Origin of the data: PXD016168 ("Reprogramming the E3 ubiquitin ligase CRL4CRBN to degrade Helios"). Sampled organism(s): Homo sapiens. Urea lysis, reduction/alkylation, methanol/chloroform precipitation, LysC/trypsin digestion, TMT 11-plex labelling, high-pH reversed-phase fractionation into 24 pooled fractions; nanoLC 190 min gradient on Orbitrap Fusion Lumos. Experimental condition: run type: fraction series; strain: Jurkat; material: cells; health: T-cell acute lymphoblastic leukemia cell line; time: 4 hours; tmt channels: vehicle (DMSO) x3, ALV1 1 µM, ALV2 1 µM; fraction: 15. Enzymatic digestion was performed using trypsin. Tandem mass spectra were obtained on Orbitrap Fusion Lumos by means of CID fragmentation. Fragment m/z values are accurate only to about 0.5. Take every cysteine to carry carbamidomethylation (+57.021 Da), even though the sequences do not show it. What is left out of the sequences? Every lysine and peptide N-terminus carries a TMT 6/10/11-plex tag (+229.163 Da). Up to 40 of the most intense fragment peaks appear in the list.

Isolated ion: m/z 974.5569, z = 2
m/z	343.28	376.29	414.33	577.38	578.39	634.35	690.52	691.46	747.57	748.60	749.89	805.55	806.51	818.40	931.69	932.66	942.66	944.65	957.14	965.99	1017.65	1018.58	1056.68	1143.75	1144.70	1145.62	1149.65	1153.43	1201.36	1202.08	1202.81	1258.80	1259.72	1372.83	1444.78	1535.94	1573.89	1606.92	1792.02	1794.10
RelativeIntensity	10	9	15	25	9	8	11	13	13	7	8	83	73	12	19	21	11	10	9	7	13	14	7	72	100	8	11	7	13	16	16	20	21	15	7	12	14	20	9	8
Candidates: {"LAYIN(+0.98)PDLALEEK": "98%"}
Formula: C84[13C]8H148N16[15N]2O27 | Calculated monoisotopic mass: 1947.0970 Da | Bond coverage: 10 of 12 | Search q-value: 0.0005 | Observed mass: 1947.099 Da | Order not fixed by the main ion series: P6-D7
Fragment annotation: 343.28 b1+ | 376.29 y1+ | 414.33 b2+ | 577.38 b3+ | 578.39 b3+ isotope | 634.35 y3+ | 690.52 b4+ | 747.57 y4+ | 748.60 y4+ isotope | 805.55 b5+ | 818.40 y5+ | 931.69 y6+ | 1017.65 b7+ | 1143.75 y8+ | 1258.80 y9+